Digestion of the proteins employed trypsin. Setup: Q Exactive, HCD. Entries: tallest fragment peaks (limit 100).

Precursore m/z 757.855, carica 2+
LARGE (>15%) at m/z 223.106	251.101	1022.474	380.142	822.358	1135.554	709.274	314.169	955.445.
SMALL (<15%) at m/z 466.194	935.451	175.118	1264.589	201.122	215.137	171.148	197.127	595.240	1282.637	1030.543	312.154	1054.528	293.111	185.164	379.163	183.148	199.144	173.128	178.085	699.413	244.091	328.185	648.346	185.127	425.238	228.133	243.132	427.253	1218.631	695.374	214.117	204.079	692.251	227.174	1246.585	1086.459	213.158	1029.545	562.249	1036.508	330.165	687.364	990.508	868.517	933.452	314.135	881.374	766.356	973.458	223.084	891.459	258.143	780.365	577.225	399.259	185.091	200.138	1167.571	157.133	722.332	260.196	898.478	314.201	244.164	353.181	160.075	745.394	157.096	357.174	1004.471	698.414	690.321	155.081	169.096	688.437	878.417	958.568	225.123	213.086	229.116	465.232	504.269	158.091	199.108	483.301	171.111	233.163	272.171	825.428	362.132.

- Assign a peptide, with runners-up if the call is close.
  SYEISLLNESCEK
Match probability: 99%

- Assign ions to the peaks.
  173.128 internal-IS-CO; 200.138 internal-LN-CO; 201.122 internal-IS; 215.137 internal-EI-CO; 223.106 a2; 225.123 internal-EI-H2O; 227.174 internal-LL; 228.133 internal-LN; 243.132 internal-EI; 244.091 internal-NE; 251.101 b2; 258.143 y2-H2O; 293.111 internal-YE; 312.154 internal-EIS-H2O; 330.165 internal-EIS; 357.174 internal-LNE; 362.132 b3-H2O; 379.163 y3; 380.142 b3; 466.194 y4; 562.249 b5-H2O; 577.225 y5-H2O; 595.240 y5; 692.251 y6-NH3; 709.274 y6; 822.358 y7; 935.451 y8; 1004.471 y9-H2O; 1022.474 y9; 1135.554 y10; 1246.585 y11-H2O; 1264.589 y11

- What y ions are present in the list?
  y3, y4, y5, y6, y7, y8, y9, y10 and y11.

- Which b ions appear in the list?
  b2 and b3.

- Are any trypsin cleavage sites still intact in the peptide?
  No missed sites.